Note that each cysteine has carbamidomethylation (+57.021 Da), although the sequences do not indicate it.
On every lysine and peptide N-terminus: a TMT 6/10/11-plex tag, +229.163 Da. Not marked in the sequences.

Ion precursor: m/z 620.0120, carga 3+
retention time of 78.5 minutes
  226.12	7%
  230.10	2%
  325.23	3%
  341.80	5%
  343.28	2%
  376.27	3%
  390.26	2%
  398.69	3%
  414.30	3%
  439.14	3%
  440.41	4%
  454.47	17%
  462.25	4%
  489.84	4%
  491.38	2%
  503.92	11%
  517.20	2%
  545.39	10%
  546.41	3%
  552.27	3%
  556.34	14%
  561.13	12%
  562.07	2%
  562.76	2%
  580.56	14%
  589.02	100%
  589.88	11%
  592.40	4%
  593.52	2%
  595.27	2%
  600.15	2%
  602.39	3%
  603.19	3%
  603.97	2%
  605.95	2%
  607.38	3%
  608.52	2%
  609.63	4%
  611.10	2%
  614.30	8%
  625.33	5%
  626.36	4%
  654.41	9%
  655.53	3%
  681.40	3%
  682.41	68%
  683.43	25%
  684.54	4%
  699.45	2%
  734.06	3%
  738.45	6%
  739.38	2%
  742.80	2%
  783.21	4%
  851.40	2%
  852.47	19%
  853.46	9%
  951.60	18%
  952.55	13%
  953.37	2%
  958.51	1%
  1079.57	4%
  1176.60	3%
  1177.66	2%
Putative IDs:
* IAMHPQVNIYSVTR - 0.99
Mods: only the fixed ones; Elemental formula: C80[13C]4H137N22[15N]O22S; Monoisotopic mass: 1857.0134 Da; Error: +0.4 ppm; Explained intensity: 72%; Cleavages seen: 10 of 13; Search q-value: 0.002; Protein: Fascin (FSCN1, Q16658); Neutral mass: 1857.014 Da
Matched peaks: 589.02 y10++; 682.41 b4; 683.43 b4 iso1; 852.47 y7; 951.60 y8; 454.47 b6++; 952.55 y8 iso1; 561.13 b8++; 503.92 b7++; 545.39 b3; 654.41 a4; 853.46 y7 iso1; 614.30 precursor-H2O+++; 738.45 y6; 625.33 y5; 341.80 b4++; 462.25 y4; 1079.57 y9; 607.38 y5-H2O; 546.41 b3 iso1; 414.30 b2; 1176.60 y10; 343.28 b1; 739.38 y6 iso1

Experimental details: The sample comes from Homo sapiens. Recorded for this sample: fraction: 17. Enzymatic digestion was performed using trypsin. Spectra from Orbitrap Fusion Lumos, fragmentation method CID. Fragment tolerance: 0.5 m/z.